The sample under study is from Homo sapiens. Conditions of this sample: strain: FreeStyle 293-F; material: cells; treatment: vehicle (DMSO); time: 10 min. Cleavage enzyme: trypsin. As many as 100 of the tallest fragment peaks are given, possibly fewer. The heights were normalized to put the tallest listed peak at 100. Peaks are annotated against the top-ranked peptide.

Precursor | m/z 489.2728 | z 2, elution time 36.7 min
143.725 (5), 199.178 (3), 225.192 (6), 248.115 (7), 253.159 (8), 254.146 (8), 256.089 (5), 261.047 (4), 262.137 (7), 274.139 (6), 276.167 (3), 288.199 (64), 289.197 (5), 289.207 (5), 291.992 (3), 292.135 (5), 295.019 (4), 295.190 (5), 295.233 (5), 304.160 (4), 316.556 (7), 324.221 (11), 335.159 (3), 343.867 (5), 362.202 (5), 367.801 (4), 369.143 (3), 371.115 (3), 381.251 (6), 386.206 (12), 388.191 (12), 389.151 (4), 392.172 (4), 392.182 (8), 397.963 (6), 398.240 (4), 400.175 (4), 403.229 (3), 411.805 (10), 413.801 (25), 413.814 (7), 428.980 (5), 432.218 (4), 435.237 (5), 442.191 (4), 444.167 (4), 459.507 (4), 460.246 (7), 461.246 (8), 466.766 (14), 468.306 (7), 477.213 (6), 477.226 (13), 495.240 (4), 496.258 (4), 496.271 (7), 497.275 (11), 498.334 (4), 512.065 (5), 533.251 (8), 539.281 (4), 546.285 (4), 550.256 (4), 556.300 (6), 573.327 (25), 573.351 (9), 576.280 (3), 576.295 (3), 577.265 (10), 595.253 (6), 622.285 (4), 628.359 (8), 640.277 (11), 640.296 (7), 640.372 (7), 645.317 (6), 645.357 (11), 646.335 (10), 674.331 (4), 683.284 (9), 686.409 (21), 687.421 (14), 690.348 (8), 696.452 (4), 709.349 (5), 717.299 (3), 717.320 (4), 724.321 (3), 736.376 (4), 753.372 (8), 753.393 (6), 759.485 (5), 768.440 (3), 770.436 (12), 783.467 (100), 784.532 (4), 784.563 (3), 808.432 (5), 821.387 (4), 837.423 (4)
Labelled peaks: 288.199 -> y2, 403.229 -> y3, 460.246 -> y4, 573.327 -> y5, 686.409 -> y6, 783.467 -> y7, 292.135 -> b2, 690.348 -> b6, 556.300 -> y5-NH3, 324.221 -> internal PLL, 496.271 -> internal PLLGD
Top hit: (+57.02)-HPLLGDLR
Match probability: 0.70
Could also be: H(+57.02)PLLGDLR (confidence 0.20)
Protein: Melanoma-associated antigen D1 (MAGED1, Q9Y5V3)
Taxon: Homo sapiens
Neutral mass: 976.531 Da